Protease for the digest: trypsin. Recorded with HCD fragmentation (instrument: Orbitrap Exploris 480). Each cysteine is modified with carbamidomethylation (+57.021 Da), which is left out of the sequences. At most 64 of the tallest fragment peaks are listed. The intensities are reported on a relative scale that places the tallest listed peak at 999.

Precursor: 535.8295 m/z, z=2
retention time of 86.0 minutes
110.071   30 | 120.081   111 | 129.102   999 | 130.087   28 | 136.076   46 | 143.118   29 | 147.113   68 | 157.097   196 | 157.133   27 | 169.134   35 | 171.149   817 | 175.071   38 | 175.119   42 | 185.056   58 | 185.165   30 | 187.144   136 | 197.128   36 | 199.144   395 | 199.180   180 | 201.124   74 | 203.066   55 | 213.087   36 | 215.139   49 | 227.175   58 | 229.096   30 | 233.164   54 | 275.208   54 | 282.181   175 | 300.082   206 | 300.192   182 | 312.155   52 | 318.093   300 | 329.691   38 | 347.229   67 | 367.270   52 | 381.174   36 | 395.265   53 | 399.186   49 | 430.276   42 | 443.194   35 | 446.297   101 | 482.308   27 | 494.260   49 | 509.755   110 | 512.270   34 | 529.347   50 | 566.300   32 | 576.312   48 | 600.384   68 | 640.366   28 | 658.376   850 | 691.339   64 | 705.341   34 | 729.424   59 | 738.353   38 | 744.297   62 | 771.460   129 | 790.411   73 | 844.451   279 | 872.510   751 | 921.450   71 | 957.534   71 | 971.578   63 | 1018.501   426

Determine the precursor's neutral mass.
Mass (neutral) 1069.644 Da, computed as (m/z − 1.00728) × 2.

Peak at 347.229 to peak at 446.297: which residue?
Between the peaks lies a gap of 99.068, matching valine (V), for which the residue mass is 99.068.

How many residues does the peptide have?
10 residues long.

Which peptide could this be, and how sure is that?
VVTIPDVSIK, probability 99%

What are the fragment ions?
y1-H2O: 129.102
y1-NH3: 130.087
y1: 147.113
a2: 171.149
internal TI-CO: 187.144
internal TI-H2O: 197.128
b2: 199.144
internal VT: 201.124
internal PD: 213.087
internal TI: 215.139
b3-H2O: 282.181
b3: 300.192
internal PDV: 312.155
y6(2+): 329.691
y3: 347.229
b4-H2O: 395.265
internal PDVS: 399.186
y4: 446.297
internal PDVSI: 512.270
y6-H2O: 640.366
y6: 658.376
y7: 771.460
y8: 872.510
y9: 971.578
Probable co-eluting peptide: ILDEAVAALR (2+, m/z 535.81): y1 175.119, b2 227.175, y4 430.276, y5 529.347, y6 600.384, y7 729.424, y8 844.451, y9 957.534